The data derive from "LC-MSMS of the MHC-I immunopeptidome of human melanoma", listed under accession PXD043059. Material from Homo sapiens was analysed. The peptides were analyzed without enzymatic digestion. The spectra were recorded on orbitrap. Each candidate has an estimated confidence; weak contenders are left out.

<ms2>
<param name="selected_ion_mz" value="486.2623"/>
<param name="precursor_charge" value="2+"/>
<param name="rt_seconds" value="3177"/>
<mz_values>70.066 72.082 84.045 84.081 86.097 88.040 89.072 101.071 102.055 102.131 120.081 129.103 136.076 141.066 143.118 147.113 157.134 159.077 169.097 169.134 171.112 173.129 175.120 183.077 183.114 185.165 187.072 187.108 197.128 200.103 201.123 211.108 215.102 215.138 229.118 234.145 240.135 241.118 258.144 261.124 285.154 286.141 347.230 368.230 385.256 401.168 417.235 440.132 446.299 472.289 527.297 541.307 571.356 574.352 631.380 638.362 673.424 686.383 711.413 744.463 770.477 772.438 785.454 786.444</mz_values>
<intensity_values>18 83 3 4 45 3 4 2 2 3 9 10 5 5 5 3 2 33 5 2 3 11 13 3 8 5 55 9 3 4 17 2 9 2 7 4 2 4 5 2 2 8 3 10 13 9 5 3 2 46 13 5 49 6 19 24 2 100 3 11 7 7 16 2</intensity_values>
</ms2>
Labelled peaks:
imm P: 70.066
imm V: 72.082
imm L/I: 86.097
imm D: 88.040
a2: 159.077
int(VS-H2O): 169.097
b2: 187.072
int(VS): 187.108
int(DV): 215.102
a3: 258.144
b3: 286.141
y3-NH3: 368.230
y3: 385.256
b4: 401.168
y4: 472.289
y5: 571.356
y6: 686.383
y7: 785.454
Best candidate: ADVDVSPRL - secure, 98%
Elemental formula: C41H70N12O15; Precursor error: +1.7 ppm; Source protein: BTB/POZ domain-containing protein KCTD11 (KCTD11, Q693B1); Residues: 92-100; Species: Homo sapiens; Order not fixed by the main ion series: A1-D2, P7-L9